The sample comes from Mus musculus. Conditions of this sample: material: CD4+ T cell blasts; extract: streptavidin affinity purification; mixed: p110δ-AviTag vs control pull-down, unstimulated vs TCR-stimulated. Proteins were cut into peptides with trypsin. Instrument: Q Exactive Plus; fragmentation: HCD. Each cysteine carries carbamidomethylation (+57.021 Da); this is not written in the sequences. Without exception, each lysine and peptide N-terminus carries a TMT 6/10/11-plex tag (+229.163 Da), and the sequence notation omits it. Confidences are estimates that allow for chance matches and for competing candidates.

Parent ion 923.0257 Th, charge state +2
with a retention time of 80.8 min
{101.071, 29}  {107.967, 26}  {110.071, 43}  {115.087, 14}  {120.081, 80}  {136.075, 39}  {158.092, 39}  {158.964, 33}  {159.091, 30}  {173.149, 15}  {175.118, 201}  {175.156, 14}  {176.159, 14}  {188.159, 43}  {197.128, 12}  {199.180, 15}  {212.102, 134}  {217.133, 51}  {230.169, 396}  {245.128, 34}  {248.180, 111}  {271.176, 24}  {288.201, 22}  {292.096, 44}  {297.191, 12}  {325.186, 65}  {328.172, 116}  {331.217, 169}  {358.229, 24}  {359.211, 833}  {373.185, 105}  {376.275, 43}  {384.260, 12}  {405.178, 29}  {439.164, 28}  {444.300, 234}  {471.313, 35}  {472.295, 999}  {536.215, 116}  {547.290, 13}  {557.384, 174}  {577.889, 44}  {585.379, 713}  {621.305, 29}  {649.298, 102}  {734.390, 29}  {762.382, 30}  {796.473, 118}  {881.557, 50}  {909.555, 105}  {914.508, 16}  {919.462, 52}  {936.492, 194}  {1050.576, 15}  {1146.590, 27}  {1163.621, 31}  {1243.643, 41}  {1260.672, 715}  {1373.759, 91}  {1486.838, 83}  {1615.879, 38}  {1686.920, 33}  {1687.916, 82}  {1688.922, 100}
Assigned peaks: 472.295 is b2, 359.211 is b1, 1260.672 is y10, 585.379 is b3, 230.169 is tag ion, 444.300 is a2, 175.118 is y1, 936.492 is y7, 557.384 is a3, 331.217 is a1, 212.102 is int(PN), 796.473 is b5, 536.215 is int(P[+15.9949]FQM[+15.9949]), 909.555 is b6, 649.298 is int(P[+15.9949]FQM[+15.9949]L), 1373.759 is y11, 1486.838 is y12, 120.081 is imm. F, 325.186 is int(IPN), 919.462 is y7-NH3, 881.557 is a6, 1243.643 is y10-NH3, 158.092 is y1-NH3, 1163.621 is y9, 762.382 is int(P[+15.9949]FQM[+15.9949]LL), 101.071 is imm. Q, 1146.590 is y9-NH3, 271.176 is y2-NH3, 288.201 is y2, 914.508 is p-NH3(2+), 384.260 is y3-NH3
Best match: ELIPNIP[+15.9949]FQM[+15.9949]LLR
Confidence: favoured, 70%
Lower-ranked matches: none of these (outside chance, 30%)